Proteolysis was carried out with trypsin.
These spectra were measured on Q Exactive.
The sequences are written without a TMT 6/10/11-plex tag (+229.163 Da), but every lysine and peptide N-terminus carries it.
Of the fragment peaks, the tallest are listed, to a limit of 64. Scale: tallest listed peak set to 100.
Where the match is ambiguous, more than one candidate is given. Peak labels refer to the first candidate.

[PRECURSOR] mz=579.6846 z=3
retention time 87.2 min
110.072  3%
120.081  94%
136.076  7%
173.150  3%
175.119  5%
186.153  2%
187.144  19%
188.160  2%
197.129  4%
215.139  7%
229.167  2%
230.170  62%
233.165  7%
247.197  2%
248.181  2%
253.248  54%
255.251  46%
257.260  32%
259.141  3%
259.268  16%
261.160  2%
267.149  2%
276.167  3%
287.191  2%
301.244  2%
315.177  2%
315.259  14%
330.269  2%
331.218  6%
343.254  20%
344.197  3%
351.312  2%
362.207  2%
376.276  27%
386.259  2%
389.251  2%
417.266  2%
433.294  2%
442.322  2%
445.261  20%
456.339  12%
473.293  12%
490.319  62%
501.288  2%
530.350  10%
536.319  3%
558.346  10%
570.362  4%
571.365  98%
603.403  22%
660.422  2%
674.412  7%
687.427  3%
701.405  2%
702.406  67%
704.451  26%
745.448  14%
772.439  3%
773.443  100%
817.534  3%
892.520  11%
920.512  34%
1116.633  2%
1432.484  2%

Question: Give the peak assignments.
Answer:
imm. F: 120.081
int(IT-CO): 187.144
int(IT-H2O): 197.129
int(IT): 215.139
intact tag: 230.170
int(FI-CO): 233.165
int(FI): 261.160
a1: 315.259
b1: 343.254
int(FIT-H2O): 344.197
int(FIT): 362.207
y1: 376.276
b2: 456.339
y2-NH3: 473.293
y2: 490.319
b3: 571.365
y3: 603.403
a4: 674.412
y4-NH3: 687.427
b4: 702.406
y4: 704.451
a5: 745.448
b5: 773.443
y5: 817.534
a6: 892.520
b6: 920.512
b8-H2O: 1116.633

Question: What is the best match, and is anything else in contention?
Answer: ILDMAFITLNK
Probability: 0.99
Not ruled out: none

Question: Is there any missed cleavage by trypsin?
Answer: No site was missed.

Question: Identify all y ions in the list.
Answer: y1, y2, y3, y4 and y5.

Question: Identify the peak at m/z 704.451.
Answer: The ion y4 gives the peak at m/z 704.451; it corresponds to the last 4 residues (TLNK), charge 1+.